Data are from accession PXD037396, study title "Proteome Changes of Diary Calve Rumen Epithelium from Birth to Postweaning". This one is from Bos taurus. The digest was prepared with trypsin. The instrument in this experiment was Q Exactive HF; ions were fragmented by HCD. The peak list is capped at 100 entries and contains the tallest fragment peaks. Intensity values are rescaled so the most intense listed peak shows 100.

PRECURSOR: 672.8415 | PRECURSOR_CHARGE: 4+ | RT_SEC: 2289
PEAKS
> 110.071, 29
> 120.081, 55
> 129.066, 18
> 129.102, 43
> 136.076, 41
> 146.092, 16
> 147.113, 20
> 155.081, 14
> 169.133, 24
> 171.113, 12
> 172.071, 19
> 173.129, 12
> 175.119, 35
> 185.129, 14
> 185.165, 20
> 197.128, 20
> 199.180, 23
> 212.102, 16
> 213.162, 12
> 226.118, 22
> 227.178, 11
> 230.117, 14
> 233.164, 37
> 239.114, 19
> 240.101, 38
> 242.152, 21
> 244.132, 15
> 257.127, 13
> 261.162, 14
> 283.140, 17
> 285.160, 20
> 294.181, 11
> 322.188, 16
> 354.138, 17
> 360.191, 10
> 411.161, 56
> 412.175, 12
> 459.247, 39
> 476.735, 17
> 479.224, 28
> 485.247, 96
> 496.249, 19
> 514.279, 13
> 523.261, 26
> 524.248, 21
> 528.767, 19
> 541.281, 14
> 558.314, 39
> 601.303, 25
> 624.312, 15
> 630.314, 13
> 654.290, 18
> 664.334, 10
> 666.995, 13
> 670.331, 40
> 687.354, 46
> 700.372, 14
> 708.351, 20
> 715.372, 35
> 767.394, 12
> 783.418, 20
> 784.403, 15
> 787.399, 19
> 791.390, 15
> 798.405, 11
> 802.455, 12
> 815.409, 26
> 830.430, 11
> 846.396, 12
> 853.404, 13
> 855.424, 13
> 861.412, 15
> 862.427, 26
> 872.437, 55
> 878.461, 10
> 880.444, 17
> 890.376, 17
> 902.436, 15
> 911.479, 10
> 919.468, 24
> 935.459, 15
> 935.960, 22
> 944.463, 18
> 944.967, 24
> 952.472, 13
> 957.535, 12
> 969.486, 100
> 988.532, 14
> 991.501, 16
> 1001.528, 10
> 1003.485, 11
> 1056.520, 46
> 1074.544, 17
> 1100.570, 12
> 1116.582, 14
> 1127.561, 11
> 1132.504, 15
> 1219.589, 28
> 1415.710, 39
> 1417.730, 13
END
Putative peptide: QQNGIFIQTDKPVYSPGQEVHFR
Match confidence: confident, 99%
Theoretical neutral mass: 2687.3456 Da
Neutral mass: 2687.337 Da
Residues whose order the peaks leave open: N3-I5, F6-I7, T9-K11, P12-V13
Matched peaks: 110.071 (imm. H), 120.081 (imm. F), 136.076 (imm. Y), 155.081 (int. PG), 169.133 (int. PV-28), 171.113 (int. GI), 172.071 (int. NG), 175.119 (y1), 197.128 (int. PV), 233.164 (int. IF-28), 239.114 (b2-18), 240.101 (b2-17), 257.127 (b2), 261.162 (int. IF), 283.140 (int. PGQ), 322.188 (y2), 354.138 (b3-17), 360.191 (int. PVY), 411.161 (b4-17), 459.247 (y3), 476.735 (y8-17^2+), 485.247 (y8^2+), 523.261 (b5-18), 524.248 (b5-17), 528.767 (y9^2+), 541.281 (b5), 558.314 (y4), 670.331 (b6-18), 687.354 (y5), 708.351 (y12^2+), 783.418 (b7-18), 784.403 (b7-17), 815.409 (y6), 855.424 (y7-17), 872.437 (y7), 880.444 (y15^2+), 911.479 (b8-18), 935.459 (y16-18^2+), 935.960 (y16-17^2+), 944.463 (y16^2+), 944.967 (y16^2+ 13C), 952.472 (y8-17), 969.486 (y8), 1056.520 (y9), 1074.544 (y18^2+), 1127.561 (b10-18), 1219.589 (y10), 1415.710 (y12)